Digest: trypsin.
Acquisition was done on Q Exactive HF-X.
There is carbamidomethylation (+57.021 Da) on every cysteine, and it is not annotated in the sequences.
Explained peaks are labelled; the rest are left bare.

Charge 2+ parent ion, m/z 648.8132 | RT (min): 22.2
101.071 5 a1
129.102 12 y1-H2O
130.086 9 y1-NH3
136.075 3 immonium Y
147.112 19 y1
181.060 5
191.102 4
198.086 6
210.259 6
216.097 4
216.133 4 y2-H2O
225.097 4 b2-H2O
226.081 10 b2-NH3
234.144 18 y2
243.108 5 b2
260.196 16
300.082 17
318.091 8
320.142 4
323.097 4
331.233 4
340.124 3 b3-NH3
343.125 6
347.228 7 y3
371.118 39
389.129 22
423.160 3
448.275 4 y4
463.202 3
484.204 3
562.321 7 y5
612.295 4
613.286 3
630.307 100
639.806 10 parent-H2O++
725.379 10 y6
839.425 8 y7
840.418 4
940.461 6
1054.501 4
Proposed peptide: QNNTNYNTLSK 99%
Mods: none
Formula: C53H85N17O21
Explained intensity: 34%
Neutral mass: 1295.612 Da
Order not shown by the fragments: Q1-N2, N3-T4